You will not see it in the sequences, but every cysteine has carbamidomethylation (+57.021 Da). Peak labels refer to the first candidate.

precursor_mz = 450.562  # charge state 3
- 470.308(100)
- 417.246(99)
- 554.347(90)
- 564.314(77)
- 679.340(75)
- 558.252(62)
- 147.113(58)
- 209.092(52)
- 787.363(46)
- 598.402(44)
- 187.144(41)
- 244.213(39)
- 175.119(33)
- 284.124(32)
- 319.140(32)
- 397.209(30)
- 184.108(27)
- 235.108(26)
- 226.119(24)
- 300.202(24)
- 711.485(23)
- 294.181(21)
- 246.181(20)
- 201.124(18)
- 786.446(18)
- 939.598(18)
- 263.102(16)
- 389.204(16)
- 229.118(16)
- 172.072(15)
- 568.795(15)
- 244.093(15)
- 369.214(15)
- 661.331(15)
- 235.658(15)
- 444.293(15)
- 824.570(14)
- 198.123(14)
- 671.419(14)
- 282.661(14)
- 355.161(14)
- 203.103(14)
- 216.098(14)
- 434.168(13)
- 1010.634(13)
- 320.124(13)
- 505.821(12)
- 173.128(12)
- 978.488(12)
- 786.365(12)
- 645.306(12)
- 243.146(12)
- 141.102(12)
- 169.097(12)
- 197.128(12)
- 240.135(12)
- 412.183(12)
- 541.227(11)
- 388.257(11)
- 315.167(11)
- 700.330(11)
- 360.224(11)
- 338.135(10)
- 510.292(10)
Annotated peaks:
147.113  y1
246.181  y2
360.224  y3
417.246  y4
564.314  y5
282.661  y5^2
679.340  y6
978.488  y9
244.093  b2
558.252  b5
786.365  b7
661.331  y6-18
355.161  b3-17
412.183  b4-17
541.227  b5-17
216.098  a2
315.167  EKG internal
319.140  FGN internal
320.124  DFG internal
434.168  DFGN internal
Best candidate: NEKGEIDFGNVK
Reliability: very high
Monoisotopic mass: 1348.6623 Da
Backbone bonds with an ion: 9 of 11
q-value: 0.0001
Protein match: 40S ribosomal protein S11, putative (EHI_124850, C4M979)
Neutral mass: 1348.664 Da
Further peaks fit a co-eluting peptide: NKPADLIKPVVR (3+), giving y1 175.119, b2 243.146, y4 470.308, y5 598.402, y6 711.485, y7 824.570, y8 939.598, y9 1010.634

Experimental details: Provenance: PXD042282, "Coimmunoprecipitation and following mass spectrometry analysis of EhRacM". Taxon: Entamoeba histolytica HM-1:IMSS. The sample: strain: HM-1:IMSS; material: trophozoites; genotype: empty vector (pEhEx-HA mock); treatment: DSP crosslinking; medium: BIS medium; extract: anti-HA co-immunoprecipitation eluate. For digestion, trypsin was used. Run on Orbitrap Fusion Lumos.